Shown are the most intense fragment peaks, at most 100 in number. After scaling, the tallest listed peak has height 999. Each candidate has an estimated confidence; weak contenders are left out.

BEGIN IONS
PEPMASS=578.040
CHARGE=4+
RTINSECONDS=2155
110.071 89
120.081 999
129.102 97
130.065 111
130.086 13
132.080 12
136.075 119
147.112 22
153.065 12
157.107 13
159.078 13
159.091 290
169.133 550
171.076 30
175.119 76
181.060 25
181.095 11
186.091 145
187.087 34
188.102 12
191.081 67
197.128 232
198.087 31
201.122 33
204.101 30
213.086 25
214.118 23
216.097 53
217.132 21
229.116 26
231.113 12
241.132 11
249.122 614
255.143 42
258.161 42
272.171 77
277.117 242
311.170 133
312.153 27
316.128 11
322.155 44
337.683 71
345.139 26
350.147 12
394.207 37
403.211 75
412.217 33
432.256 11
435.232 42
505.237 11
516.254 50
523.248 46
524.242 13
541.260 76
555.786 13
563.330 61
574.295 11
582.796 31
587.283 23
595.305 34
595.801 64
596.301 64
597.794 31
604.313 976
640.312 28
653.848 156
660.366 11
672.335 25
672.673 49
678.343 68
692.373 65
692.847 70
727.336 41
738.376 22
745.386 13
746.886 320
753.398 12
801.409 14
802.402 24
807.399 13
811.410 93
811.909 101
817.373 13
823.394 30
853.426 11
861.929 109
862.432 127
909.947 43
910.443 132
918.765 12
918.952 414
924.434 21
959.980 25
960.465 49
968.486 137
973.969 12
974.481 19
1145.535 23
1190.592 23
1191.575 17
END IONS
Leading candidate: FEPVNTEWVPFRDEKYPR, 0.99
Modifications: none
Formula: C108H153N27O30
Explained intensity: 82%
Bond coverage: 15 of 17
Source protein: Pappalysin-2 (PAPPA2, Q9BXP8)
Protein positions: 460-477
Taxon: Homo sapiens
Observed mass: 2308.131 Da
Ion assignments: 175.12: y1, 272.17: y2, 435.23: y3, 563.33: y4, 692.37: y5, 807.40: y6, 555.79: y8^2, 604.31: y9^2, 403.21: y9^3, 653.85: y10^2, 746.89: y11^2, 811.41: y12^2, 861.93: y13^2, 918.95: y14^2, 968.49: y15^2, 678.34: y16^3, 277.12: b2, 587.28: b5, 817.37: b7, 157.11: y1-18, 255.14: y2-17, 337.68: y5-18^2, 1190.59: y9-17, 595.31: y9-18^2, 595.80: y9-17^2, 738.38: y11-17^2, 802.40: y12-18^2, 853.43: y13-17^2, 909.95: y14-18^2, 910.44: y14-17^2, 959.98: y15-17^2, 249.12: a2, 169.13: int PV-28, 188.10: int NT-28, 197.13: int PV, 198.09: int NT-18, 214.12: int VN, 216.10: int NT, 311.17: int PVN, 316.13: int EW, 345.14: int NTE, 412.22: int PVNT, 516.25: int PFRD, 541.26: int PVNTE, 727.34: int PVNTEW, 120.08: immonium F, 136.08: immonium Y, 159.09: immonium W, 596.30: y9-17^2 isotope, 811.91: y12^2 isotope, 862.43: y13^2 isotope

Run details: Organism: Homo sapiens. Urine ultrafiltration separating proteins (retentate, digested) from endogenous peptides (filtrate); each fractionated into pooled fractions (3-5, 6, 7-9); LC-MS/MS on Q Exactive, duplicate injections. Sample details: material: urine; clinical group: healthy; extract: protein fraction (ultrafiltration retentate, digested); fraction: fraction 7-9; method: LC-MS/MS, Q Exactive. Ions fragmented via HCD.